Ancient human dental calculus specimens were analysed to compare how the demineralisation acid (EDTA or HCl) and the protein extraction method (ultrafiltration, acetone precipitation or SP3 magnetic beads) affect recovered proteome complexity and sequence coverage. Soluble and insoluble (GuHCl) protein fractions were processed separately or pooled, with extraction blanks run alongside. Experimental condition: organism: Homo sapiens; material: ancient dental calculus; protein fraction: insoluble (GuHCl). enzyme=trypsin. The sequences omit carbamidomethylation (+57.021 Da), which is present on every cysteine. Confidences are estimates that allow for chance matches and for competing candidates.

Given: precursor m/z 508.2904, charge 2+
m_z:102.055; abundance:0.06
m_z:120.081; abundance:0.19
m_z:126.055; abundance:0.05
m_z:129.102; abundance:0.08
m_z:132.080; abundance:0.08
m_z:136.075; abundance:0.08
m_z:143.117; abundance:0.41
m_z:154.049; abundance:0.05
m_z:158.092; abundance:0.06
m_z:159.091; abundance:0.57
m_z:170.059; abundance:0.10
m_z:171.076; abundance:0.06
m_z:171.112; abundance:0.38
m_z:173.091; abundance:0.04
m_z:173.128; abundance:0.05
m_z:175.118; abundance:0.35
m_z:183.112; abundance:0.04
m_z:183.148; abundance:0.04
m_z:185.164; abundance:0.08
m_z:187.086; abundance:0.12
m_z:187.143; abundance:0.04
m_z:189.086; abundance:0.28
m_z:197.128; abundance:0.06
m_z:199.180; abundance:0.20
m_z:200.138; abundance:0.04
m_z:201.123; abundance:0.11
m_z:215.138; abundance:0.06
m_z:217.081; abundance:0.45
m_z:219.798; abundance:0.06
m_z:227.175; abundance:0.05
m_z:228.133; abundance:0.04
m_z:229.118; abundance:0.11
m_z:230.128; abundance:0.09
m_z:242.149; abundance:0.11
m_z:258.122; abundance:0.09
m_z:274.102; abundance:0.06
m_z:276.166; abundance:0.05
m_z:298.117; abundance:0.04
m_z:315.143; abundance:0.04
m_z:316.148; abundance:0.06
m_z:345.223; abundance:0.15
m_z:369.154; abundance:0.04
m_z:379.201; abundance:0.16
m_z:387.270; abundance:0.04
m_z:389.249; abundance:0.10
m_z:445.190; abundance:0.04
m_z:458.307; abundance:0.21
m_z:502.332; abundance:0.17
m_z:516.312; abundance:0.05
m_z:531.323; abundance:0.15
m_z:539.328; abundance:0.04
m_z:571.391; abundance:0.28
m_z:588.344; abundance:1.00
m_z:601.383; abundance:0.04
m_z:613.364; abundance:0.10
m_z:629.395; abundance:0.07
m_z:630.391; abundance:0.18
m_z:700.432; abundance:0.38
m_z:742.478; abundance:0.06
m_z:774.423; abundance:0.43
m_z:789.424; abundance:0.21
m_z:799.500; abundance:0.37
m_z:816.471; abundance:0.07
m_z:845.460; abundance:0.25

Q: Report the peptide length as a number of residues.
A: 10 residues long.

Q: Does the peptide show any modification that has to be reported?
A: No, nothing to report.

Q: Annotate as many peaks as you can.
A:
175.118: y1
387.270: y3
531.323: y5
588.344: y6
774.423: y7
845.460: y8
171.112: b2
242.149: b3
158.092: y1-17
379.201: y7-17(2+)
143.117: a2
173.128: int. SL-28
183.112: int. SL-18
201.123: int. SL
230.128: int. AW-28
258.122: int. AW
315.143: int. AWG
159.091: W immonium

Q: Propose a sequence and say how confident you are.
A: {"GLAWGGSLVR": "almost certain, 99%"}

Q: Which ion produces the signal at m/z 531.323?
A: The peak at m/z 531.323 comes from y5, that is, the last 5 residues (GSLVR), charge 1+.

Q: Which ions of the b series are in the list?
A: b2 and b3.

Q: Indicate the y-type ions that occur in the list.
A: y1, y3, y5, y6, y7 and y8.